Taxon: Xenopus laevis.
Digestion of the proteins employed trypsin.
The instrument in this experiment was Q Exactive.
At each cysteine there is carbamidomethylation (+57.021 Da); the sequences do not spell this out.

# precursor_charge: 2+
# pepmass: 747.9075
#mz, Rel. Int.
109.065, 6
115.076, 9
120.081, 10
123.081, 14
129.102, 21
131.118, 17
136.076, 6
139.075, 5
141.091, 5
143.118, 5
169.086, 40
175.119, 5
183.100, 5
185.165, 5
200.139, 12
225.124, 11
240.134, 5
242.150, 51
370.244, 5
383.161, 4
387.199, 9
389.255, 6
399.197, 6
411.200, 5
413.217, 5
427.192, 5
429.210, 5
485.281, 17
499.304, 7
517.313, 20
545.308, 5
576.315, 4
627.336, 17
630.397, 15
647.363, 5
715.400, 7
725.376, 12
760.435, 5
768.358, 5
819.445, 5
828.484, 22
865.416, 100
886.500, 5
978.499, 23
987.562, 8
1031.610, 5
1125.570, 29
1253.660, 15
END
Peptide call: IQKFLPGFSSGASR (0.90)
PTMs: none | Formula: C68H107N19O19 | Monoisotopic mass: 1493.7991 Da | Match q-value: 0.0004 | Observed mass: 1493.800 Da | Residues whose order the peaks leave open: I1-Q2, G7-S13
Peak assignments:
- 120.081: imm. F
- 175.119: y1
- 225.124: b2-NH3
- 242.150: b2
- 370.244: b3
- 389.255: int KFL
- 499.304: b4-H2O
- 517.313: b4
- 627.336: y12^2
- 630.397: b5
- 768.358: y8
- 865.416: y9
- 978.499: y10
- 1125.570: y11
- 1253.660: y12